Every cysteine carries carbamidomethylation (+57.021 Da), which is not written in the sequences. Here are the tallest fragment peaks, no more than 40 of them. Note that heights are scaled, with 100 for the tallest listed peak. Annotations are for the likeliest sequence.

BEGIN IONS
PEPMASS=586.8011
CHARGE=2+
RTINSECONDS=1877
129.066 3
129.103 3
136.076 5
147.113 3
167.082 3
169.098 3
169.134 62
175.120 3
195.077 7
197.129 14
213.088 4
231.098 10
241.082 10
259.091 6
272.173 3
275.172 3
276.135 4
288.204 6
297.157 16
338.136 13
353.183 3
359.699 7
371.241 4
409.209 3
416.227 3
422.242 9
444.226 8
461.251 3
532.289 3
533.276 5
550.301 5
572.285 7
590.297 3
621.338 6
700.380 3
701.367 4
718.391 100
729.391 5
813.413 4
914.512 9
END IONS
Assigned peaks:
147.11	y1 +K
275.17	y2 +Q
422.24	y3 +F
550.30	y4 +Q
621.34	y5 +A
718.39	y6 +P
359.70	y6^2+
914.51	y8 +PV
259.09	b2 +Q[+0.9840]E
129.10	y1-H2O
532.29	y4-H2O
533.28	y4-NH3
701.37	y6-NH3
241.08	b2-H2O
338.14	b3-H2O
231.10	a2
169.10	PA internal
169.13	PV-CO internal
197.13	PV internal
276.14	QF internal
297.16	PAQ internal
444.23	PAQF internal
572.29	PAQFQ internal
Putative peptide: Q[+0.9840]EPVPAQFQK
Conf.: confident
Modifications: deamidation on Q1
Chemical formula: C53H81N13O17
Error: +0.3 ppm
Bonds covered: 7 of 9
Protein's organism: Homo sapiens
Measured neutral mass: 1171.588 Da
Stretches of unproven order: Q1-E2, P3-V4

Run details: Organism of origin: Homo sapiens. These are HCD spectra.